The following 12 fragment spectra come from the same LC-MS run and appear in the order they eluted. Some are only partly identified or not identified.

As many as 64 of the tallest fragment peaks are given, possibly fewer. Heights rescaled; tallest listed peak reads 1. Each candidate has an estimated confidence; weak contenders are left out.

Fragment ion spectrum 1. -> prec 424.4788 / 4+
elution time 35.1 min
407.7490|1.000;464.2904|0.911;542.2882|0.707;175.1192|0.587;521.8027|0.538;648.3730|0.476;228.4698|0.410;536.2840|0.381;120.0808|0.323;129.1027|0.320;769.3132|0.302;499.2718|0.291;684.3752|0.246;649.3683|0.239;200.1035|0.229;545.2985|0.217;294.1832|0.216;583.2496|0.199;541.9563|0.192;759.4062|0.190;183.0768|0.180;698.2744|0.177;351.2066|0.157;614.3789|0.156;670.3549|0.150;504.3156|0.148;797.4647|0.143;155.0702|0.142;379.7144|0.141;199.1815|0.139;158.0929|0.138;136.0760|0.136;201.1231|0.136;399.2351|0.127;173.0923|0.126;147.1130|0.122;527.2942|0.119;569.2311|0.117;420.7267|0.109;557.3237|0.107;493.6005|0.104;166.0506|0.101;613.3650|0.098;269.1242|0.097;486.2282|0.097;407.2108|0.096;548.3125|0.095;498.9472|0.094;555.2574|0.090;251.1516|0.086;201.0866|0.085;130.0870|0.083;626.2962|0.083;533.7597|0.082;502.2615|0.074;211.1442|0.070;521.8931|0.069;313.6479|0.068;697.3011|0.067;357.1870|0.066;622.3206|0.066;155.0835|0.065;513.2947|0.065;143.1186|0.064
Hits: unknown

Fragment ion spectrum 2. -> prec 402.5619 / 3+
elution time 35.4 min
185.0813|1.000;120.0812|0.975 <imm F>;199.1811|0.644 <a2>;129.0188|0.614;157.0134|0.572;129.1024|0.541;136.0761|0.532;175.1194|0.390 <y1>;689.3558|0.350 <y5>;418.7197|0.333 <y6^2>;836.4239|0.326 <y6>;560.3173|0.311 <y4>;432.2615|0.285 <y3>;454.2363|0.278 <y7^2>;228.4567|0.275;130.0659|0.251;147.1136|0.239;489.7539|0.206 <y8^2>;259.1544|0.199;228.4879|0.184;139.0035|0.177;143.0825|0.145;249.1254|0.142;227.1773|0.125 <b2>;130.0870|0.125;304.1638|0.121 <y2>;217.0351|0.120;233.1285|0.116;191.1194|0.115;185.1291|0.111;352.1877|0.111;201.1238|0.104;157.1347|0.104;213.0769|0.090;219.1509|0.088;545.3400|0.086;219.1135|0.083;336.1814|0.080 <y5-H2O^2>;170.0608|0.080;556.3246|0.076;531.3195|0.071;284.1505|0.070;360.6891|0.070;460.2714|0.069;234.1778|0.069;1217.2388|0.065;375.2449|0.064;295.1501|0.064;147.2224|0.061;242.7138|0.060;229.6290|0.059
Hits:
1. LIAAFEQKER picked at isotope +1 (prob. 99%)

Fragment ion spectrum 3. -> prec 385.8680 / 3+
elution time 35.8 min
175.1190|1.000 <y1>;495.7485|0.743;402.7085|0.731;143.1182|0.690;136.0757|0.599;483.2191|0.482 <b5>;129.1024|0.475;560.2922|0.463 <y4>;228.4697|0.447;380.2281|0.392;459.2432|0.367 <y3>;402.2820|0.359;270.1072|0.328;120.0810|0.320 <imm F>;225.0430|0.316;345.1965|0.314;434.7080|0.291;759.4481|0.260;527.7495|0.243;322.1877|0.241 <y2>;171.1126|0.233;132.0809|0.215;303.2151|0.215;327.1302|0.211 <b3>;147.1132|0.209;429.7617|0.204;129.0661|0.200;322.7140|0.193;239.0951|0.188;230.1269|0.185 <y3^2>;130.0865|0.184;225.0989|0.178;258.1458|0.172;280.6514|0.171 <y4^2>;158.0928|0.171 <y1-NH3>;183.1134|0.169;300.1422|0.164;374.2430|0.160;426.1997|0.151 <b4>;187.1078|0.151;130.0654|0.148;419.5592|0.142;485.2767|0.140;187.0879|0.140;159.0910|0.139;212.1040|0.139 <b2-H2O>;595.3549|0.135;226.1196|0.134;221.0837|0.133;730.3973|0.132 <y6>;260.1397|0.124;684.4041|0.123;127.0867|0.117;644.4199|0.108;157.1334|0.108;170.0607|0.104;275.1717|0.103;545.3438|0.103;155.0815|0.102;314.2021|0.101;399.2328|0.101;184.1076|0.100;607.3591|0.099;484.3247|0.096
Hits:
1. QTD(-18.01)VGITHFR (prob. 50%)
2. QT(-18.01)DVGITHFR (prob. 35%)
3. anything else (prob. 15%)

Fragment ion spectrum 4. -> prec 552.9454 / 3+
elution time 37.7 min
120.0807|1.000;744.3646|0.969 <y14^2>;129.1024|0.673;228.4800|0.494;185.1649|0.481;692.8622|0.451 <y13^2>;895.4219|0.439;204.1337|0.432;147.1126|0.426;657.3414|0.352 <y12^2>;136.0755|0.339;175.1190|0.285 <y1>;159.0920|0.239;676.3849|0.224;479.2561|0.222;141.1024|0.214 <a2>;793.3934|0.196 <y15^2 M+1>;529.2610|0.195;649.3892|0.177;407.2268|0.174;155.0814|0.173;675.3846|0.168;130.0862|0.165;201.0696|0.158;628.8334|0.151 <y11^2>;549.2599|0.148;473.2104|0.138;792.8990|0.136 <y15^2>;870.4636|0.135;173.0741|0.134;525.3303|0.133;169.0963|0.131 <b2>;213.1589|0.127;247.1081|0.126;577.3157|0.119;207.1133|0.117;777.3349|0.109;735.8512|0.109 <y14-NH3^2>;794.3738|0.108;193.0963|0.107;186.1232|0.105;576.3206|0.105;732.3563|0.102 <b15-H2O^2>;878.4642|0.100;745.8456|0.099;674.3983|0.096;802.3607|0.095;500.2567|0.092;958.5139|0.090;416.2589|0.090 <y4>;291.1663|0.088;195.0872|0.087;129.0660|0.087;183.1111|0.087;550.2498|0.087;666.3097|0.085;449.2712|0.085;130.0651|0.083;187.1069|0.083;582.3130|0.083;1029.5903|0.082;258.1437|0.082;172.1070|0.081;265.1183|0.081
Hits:
1. APCAGPSREEELAAVR picked at isotope +1 (prob. 90%)

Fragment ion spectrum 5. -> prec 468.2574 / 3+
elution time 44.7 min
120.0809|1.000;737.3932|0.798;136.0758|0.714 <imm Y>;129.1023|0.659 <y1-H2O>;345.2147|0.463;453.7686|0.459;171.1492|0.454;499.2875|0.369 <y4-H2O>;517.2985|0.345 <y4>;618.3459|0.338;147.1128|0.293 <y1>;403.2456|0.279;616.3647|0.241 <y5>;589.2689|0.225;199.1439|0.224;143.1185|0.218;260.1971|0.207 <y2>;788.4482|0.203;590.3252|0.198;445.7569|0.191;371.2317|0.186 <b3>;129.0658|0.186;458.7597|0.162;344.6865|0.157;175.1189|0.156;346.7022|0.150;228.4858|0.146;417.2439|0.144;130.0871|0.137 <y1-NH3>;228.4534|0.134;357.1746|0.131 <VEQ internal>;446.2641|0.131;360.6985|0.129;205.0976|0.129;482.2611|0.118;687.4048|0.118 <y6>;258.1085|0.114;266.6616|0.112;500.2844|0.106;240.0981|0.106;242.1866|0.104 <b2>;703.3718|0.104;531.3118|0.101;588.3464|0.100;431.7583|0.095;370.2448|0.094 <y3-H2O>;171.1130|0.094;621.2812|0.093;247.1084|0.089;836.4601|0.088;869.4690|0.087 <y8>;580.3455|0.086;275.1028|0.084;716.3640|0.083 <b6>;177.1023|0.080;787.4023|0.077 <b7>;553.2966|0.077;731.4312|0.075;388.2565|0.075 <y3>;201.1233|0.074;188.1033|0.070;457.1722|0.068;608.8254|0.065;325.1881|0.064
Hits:
1. LKEYE(-18.01)AAVEQLK (prob. 55%)
2. LKE(-18.01)YEAAVEQLK (prob. 35%)
3. anything else (prob. 10%)

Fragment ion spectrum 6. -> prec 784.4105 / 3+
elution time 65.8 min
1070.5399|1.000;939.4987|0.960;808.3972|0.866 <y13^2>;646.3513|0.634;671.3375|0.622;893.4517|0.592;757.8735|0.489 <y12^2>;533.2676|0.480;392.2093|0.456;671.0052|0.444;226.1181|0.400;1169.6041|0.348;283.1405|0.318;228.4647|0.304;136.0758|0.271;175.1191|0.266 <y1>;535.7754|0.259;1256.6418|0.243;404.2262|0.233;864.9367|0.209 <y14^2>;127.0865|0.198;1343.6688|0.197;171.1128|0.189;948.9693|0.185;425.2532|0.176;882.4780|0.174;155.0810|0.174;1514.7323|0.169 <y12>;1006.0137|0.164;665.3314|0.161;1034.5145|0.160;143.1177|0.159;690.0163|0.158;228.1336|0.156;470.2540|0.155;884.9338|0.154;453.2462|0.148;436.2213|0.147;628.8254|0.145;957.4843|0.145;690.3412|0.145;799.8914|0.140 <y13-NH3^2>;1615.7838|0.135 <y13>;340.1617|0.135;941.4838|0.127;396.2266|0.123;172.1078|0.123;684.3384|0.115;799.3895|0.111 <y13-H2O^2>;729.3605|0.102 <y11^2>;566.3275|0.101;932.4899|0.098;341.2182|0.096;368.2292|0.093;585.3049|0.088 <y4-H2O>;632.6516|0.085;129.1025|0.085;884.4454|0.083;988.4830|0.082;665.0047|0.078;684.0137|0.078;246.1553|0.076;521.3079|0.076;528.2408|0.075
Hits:
1. LPVPESITGFARLT(+79.97)VSEWLR (prob. 50%)
2. LPVPESITGFARLTVS(+79.97)EWLR (prob. 20%)
3. anything else (prob. 30%)

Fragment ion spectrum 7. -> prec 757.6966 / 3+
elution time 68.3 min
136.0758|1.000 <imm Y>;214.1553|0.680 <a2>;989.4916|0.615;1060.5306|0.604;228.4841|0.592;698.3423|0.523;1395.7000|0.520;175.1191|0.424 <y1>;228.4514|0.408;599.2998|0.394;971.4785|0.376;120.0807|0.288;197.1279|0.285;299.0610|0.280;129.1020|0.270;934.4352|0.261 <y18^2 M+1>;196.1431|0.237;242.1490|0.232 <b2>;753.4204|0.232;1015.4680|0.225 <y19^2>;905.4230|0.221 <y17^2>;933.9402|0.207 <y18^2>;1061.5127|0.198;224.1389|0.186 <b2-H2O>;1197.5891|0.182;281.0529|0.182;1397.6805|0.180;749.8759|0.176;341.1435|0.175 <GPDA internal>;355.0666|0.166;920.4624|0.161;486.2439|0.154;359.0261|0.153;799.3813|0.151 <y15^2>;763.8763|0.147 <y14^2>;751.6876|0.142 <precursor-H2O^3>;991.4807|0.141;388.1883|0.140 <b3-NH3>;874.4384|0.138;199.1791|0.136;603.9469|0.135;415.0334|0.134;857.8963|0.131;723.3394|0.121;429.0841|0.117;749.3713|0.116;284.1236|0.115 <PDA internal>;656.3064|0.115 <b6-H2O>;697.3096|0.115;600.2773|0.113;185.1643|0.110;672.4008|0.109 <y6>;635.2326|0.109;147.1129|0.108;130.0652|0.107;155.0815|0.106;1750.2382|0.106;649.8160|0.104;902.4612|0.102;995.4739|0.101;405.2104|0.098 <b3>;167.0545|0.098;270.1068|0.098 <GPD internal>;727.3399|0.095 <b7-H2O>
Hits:
1. QLYGPDAM(+15.99)PT(-18.01)HACCLSPSLIR (prob. 30%)
2. anything else (prob. 70%)

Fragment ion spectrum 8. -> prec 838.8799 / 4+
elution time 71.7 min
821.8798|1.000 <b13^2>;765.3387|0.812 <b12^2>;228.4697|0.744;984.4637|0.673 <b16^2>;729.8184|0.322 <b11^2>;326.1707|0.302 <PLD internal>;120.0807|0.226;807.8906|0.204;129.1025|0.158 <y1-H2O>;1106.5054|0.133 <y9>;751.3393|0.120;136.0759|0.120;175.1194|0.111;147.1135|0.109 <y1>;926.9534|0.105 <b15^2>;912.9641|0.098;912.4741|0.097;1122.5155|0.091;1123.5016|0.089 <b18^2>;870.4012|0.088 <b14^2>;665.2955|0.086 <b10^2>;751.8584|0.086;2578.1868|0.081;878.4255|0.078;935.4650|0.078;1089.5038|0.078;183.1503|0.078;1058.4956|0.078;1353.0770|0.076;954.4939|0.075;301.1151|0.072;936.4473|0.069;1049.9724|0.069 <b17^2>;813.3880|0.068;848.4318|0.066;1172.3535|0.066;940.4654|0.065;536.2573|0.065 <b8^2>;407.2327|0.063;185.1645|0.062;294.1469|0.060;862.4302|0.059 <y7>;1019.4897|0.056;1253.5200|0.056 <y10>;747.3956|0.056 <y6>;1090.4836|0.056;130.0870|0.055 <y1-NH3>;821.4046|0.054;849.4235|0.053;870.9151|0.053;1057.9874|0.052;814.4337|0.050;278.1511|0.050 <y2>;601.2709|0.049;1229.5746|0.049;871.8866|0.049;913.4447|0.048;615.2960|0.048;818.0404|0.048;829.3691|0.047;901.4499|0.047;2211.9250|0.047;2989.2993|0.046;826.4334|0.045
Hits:
1. RIEREEEEEEEALPLDMM(+15.99)DEDDLQLMK picked at isotope +1 (prob. 70%)
2. RIEREEEEEEEALPLDM(+15.99)MDEDDLQLMK picked at isotope +1 (prob. 25%)

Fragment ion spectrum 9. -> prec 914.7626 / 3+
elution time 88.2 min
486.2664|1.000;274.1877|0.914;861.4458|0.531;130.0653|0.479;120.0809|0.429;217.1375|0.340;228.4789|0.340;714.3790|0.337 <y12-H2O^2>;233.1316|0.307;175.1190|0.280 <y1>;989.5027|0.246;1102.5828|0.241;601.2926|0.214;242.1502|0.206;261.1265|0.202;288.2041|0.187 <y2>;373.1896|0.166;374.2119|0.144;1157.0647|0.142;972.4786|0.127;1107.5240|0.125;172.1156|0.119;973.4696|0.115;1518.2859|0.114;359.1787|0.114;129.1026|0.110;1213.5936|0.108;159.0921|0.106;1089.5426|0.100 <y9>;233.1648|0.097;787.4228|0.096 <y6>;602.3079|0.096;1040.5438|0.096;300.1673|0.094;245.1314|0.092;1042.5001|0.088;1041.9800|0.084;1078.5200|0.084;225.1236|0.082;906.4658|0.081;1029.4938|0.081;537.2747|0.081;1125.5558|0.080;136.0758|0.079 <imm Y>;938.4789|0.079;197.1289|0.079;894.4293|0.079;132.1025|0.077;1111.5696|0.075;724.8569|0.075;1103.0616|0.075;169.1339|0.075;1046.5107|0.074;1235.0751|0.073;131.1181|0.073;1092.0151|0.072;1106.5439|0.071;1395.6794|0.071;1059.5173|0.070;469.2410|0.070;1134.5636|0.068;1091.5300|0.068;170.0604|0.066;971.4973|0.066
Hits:
1. VAETDYEMETQRISSSQQHPHLR (prob. 20%)
2. QVMVGSFPGSGLSM(+15.99)AGSESQLRGGGDGR picked at isotope +2 (prob. 20%)
3. QVMVGSFPGSGLSM(+15.99)AGSESQ(+0.98)LRGGGDGR picked at isotope +1 (prob. 5%)
4. anything else (prob. 55%)

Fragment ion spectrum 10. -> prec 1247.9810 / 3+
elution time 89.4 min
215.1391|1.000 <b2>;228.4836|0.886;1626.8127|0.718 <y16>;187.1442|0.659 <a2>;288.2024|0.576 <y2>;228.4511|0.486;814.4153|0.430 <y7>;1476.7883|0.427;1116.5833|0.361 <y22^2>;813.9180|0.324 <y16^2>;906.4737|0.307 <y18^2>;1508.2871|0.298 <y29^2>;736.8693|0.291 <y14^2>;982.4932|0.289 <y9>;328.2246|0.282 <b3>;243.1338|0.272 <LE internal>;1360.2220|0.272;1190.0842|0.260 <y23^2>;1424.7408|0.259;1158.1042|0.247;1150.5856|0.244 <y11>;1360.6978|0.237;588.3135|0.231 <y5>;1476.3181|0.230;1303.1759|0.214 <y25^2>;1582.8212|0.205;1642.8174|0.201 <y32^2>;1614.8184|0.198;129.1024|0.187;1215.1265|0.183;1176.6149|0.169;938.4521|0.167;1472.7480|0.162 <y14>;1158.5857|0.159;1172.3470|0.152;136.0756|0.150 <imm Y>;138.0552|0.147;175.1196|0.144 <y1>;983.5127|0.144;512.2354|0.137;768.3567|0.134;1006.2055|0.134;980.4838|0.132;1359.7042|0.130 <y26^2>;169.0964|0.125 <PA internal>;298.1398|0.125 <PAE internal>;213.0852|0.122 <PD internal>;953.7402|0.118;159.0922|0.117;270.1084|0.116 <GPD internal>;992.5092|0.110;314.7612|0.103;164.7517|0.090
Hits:
1. TLLEGPDPAELLLM(+15.99)GSYLGKPGPPQPAPAPEGQDLR picked at isotope +1 (prob. 90%)

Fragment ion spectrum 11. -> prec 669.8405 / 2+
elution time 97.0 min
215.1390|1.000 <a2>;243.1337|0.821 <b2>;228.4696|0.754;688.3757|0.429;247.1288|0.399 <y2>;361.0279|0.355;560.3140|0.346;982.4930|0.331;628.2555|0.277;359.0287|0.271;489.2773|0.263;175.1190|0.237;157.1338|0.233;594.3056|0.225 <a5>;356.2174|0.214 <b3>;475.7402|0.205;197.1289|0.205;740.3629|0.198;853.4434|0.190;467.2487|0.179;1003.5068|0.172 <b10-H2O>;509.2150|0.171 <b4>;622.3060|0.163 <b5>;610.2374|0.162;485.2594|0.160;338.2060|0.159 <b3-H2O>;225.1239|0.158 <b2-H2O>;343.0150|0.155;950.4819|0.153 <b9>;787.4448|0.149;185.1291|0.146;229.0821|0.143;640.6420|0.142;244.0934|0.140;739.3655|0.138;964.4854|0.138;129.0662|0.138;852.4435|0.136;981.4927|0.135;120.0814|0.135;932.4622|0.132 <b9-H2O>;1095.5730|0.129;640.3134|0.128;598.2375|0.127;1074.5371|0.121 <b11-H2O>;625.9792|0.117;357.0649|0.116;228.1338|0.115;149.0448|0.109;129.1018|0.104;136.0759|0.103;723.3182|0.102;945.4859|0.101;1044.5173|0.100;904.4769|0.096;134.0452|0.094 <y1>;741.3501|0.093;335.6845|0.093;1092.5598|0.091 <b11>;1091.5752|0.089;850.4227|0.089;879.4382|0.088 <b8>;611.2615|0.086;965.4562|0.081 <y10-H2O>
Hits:
1. ELIEIISGAAALD + an aluminium ion in place of three protons (+23.958 Da) (site open) (prob. 90%)

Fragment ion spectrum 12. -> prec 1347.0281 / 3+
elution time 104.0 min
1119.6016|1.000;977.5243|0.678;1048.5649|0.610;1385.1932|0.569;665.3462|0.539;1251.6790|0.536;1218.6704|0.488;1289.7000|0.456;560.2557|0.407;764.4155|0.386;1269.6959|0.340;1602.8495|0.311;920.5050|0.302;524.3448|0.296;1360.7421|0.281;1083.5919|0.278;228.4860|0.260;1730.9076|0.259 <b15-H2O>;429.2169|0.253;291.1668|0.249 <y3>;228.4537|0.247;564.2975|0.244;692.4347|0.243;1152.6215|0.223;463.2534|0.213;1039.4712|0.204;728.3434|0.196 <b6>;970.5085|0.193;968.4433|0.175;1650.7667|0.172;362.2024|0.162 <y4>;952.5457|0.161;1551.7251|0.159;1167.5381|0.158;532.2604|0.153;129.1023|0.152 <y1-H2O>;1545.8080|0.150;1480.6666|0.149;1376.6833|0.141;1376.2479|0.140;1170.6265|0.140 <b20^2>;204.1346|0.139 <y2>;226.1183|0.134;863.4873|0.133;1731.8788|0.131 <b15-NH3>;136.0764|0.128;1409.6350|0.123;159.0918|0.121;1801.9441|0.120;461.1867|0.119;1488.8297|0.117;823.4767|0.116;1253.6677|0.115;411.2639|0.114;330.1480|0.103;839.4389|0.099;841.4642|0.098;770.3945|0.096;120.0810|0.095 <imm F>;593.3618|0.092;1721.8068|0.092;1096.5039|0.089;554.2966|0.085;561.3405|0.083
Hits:
1. CPELREPLLAHVRSFTPHQQAHIPN(+0.98)SIM(+15.99)TILEASGK picked at isotope +1 (prob. 45%)
2. CPELREPLLAHVRSFTPHQQ(+0.98)AHIPNSIM(+15.99)TILEASGK picked at isotope +1 (prob. 5%)
3. CPELREPLLAHVRSFTPHQ(+0.98)QAHIPNSIM(+15.99)TILEASGK picked at isotope +1 (prob. 5%)
4. anything else (prob. 45%)

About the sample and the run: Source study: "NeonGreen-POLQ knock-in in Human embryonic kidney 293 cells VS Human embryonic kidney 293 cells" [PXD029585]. The sample was obtained from Homo sapiens. Digestion enzyme: trypsin. Peptides were fragmented with HCD and the spectra were recorded on Orbitrap Exploris 480.